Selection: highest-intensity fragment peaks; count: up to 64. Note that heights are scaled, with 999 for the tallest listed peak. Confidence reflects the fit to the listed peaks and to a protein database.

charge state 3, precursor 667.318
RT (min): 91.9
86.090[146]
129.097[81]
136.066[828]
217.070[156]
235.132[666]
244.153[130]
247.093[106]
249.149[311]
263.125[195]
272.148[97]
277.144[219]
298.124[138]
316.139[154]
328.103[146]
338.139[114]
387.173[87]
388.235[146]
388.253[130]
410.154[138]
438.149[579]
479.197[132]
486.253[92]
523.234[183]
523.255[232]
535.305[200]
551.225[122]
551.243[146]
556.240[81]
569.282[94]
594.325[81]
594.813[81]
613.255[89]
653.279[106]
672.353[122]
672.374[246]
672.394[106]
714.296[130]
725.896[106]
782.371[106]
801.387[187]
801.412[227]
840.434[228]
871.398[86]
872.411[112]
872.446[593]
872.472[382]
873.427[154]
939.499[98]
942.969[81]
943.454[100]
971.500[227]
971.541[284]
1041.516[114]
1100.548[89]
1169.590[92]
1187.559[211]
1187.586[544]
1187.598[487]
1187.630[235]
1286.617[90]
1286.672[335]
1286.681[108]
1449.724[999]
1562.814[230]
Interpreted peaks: 388.253 = y4, 672.374 = y6 +HF, 801.412 = y7 +E, 872.472 = y8 +A, 971.541 = y9 +V, 1100.548 = y10 +E, 1187.598 = y11 +S, 1286.672 = y12 +V, 1449.724 = y13 +Y, 1562.814 = y14 +I, 551.243 = b4, 714.296 = b5 +Y, 1169.590 = y11-H2O, 523.255 = a4
Rank 1: [-17.0265]-QYYIYVSEVAEHFAGLK (confidence 99%)
Formula: C96H134N20O27
Calculated mass: 1998.9727 Da
Bonds covered: 10 of 16
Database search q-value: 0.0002
Organism: Helicobacter pylori
Neutral mass: 1998.932 Da
Order not shown by the fragments: Q1-Y3, H12-F13, A14-K17

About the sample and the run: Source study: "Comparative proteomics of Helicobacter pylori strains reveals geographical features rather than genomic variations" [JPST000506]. Sample details: organism: Helicobacter pylori. Cleaved with trypsin.